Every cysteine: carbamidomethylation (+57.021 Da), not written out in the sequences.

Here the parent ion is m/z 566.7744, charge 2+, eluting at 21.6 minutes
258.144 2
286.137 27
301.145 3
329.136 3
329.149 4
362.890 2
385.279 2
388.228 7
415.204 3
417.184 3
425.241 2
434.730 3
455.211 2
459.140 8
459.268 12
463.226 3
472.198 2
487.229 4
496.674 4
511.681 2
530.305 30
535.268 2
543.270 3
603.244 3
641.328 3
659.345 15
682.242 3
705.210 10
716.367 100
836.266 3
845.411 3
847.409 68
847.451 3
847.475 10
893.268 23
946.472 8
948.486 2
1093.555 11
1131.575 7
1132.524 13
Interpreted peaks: 258.144 a3, 286.137 b3, 388.228 y4, 415.204 y9-H2O^2+, 417.184 b4, 459.268 y5, 530.305 y6, 603.244 b6, 641.328 y7-H2O, 659.345 y7, 716.367 y8, 847.409 y9, 946.472 y10
Shortlist: {"DAVMGEAAAAAR": "99%"}
Modifications: none
Calculated monoisotopic mass: 1131.5343 Da
Precursor error: -0.0 ppm
Intensity explained: 67%
Protein match: precorrin-2 dehydrogenase (CCNA_00024, A0A0H3C2J6)
Position in protein: 163-174
Species: Caulobacter vibrioides
Order not fixed by the main ion series: D1-A2, A9-R12

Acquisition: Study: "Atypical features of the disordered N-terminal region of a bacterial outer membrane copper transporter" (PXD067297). Species: Caulobacter vibrioides NA1000. Sample details: strain: NA1000; medium: PYE. For digestion, trypsin was used. Acquisition was done on timsTOF Pro.